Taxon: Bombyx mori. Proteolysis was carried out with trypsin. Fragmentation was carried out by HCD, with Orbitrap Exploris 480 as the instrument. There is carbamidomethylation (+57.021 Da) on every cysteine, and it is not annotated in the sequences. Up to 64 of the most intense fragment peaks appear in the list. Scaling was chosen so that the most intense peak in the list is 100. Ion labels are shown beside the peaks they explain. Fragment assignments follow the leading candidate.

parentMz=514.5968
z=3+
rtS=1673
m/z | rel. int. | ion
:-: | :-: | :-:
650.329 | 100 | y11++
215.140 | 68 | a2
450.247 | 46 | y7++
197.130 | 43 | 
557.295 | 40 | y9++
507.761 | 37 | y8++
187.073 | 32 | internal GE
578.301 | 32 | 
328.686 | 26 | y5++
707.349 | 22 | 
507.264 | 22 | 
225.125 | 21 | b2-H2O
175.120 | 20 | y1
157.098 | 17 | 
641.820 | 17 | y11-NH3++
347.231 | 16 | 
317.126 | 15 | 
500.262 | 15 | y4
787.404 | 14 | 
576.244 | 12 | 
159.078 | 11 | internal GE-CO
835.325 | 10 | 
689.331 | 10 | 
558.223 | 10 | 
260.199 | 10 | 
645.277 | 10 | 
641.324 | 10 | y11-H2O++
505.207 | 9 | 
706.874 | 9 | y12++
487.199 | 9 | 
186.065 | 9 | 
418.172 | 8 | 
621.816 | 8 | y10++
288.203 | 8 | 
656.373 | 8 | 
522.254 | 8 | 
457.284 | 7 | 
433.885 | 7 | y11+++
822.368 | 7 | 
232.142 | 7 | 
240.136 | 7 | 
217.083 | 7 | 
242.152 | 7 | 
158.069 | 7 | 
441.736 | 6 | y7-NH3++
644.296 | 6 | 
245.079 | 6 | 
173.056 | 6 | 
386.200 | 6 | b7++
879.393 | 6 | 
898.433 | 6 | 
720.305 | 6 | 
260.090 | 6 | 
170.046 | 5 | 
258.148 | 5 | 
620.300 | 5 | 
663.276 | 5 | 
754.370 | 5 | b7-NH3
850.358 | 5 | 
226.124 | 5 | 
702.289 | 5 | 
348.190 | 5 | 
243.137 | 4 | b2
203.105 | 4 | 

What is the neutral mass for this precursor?
A neutral mass of 1540.769 Da follows from (m/z − 1.00728) × 3.

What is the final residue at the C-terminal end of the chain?
The residue is arginine (R).

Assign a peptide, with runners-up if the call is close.
ELGEVDKDRPNNR
Probability: 0.99